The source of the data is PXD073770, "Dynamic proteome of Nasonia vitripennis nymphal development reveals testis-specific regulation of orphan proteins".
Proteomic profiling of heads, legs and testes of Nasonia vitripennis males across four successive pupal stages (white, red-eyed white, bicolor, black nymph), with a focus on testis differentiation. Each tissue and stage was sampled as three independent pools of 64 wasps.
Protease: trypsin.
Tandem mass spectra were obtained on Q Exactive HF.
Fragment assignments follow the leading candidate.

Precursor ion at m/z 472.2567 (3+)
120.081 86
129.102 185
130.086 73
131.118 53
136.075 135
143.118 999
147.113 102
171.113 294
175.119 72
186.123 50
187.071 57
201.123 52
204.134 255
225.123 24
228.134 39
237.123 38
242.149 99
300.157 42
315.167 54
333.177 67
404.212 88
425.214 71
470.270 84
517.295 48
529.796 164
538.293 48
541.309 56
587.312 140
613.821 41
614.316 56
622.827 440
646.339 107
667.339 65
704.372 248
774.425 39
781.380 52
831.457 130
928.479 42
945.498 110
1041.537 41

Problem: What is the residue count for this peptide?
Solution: It has 14 residues.

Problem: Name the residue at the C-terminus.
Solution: Lysine [K].

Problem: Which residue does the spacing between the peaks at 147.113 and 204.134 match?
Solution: The residue mass of glycine (G) is 57.021, which matches the gap of 57.021.

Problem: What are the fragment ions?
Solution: 129.102 = y1-H2O, 130.086 = y1-NH3, 143.118 = a2, 147.113 = y1, 171.113 = b2, 186.123 = y2-H2O, 187.071 = internal AD, 204.134 = y2, 228.134 = internal LN, 242.149 = b3, 300.157 = internal ADL, 315.167 = y3-H2O, 333.177 = y3, 404.212 = y4, 517.295 = y5, 529.796 = y10++, 587.312 = y11++, 613.821 = y12-H2O++, 614.316 = y12-NH3++, 622.827 = y12++, 646.339 = y6, 831.457 = y8, 928.479 = y9-NH3, 945.498 = y9

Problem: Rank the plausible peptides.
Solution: AVADLNGKEIAEGK
Assignment confidence: secure

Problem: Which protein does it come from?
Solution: Polyadenylate-binding protein (100113726, A0A7M7J6Q0), residues 248 to 261.